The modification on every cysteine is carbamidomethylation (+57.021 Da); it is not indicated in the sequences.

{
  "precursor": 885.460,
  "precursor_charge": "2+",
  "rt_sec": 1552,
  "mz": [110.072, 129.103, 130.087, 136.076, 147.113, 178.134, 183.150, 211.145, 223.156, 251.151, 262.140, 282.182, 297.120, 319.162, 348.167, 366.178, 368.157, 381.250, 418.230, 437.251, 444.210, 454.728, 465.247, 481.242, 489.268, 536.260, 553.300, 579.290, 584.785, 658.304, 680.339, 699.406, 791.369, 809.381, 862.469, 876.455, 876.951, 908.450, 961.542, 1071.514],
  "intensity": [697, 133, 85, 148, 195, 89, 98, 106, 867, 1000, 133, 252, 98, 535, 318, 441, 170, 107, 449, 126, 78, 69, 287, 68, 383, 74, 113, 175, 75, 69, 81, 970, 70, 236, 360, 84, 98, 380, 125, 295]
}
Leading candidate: HLDVNTEVYPLAVGDK
Probability: 0.99
Modifications: none; Elemental formula: C79H124N20O26; Monoisotopic mass: 1768.8996 Da; Matched intensity: 95%; Backbone bonds with an ion: 14 of 15; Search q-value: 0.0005; Precursor neutral mass: 1768.905 Da; Cleavage: one end was not made by the enzyme
Annotation: b2 = 251.151, y7 = 699.406, a2 = 223.156, imm H = 110.072, y3 = 319.162, y4 = 418.230, b3 = 366.178, y5 = 489.268, b8 = 908.450, y8 = 862.469, b3-H2O = 348.167, b9 = 1071.514, b4 = 465.247, internal-PLA = 282.182, b7 = 809.381, y1 = 147.113, b5 = 579.290, imm Y = 136.076, y1-H2O = 129.103, y2 = 262.140, a4 = 437.251, y9 = 961.542, internal-PLAVGD = 553.300, internal-PLAV = 381.250, internal-PL = 211.145, prec-NH3 2+ = 876.951, internal-PL-CO = 183.150, y1-NH3 = 130.087, prec-H2O 2+ = 876.455, b6 = 680.339, internal-VNTE = 444.210, b10 2+ = 584.785, b9 2+ = 536.260, b7-H2O = 791.369, b8 2+ = 454.728

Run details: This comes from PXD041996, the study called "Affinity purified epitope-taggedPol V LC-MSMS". The biological material was derived from Arabidopsis thaliana. Anti-FLAG affinity purification of Pol V from T87 cells, anion exchange, filter-aided urea/IAA processing, trypsin digestion; C18 nanoLC 60 min gradient, Q Exactive data-dependent top 10 HCD. Sample details: strain: T87 cell line; material: cultured cells; genotype: stably expressing 3xFLAG-10xHis-NRPE1 and GFP; extract: anti-FLAG affinity purified Pol V complex; medium: JPL3 medium. Digestion enzyme: trypsin. Fragmentation: HCD; instrument: Q Exactive.